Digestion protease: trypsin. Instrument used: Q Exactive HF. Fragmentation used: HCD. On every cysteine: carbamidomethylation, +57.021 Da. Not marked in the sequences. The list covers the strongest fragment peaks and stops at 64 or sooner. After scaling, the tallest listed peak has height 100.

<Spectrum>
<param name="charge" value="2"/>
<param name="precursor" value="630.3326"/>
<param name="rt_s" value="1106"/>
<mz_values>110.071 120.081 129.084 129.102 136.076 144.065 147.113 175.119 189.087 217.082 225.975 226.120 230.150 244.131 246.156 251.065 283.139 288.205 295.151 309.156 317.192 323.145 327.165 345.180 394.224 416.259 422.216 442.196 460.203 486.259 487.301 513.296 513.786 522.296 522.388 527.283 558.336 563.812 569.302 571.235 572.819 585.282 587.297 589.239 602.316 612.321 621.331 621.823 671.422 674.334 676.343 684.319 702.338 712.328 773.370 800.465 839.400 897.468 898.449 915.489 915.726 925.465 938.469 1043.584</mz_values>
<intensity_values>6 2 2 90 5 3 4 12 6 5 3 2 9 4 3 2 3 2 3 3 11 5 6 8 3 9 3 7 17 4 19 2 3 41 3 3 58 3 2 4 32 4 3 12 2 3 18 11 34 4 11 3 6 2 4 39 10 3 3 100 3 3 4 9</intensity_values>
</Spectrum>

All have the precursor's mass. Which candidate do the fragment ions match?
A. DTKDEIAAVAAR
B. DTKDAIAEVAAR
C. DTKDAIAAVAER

Answer: A
Matched fragment ions of the b and y series: 18 for A, 12 for B and 9 for C.

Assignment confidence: 99%
What each peak is:
- 175.119: y1
- 246.156: y2
- 317.192: y3
- 416.259: y4
- 487.301: y5
- 558.336: y6
- 671.422: y7
- 800.465: y8
- 915.489: y9
- 1043.584: y10
- 522.296: y10²⁺
- 572.819: y11²⁺
- 217.082: b2
- 345.180: b3
- 460.203: b4
- 589.239: b5
- 702.338: b6
- 773.370: b7
- 897.468: y9-H2O
- 898.449: y9-NH3
- 513.296: y10-H2O²⁺
- 513.786: y10-NH3²⁺
- 563.812: y11-H2O²⁺
- 327.165: b3-H2O
- 442.196: b4-H2O
- 571.235: b5-H2O
- 684.319: b6-H2O
- 925.465: b9-H2O
- 189.087: a2
- 674.334: a6
- 621.331: p-H2O²⁺
- 621.823: p-NH3²⁺
- 230.150: int(TK)
- 244.131: int(KD)
- 486.259: int(KDEI)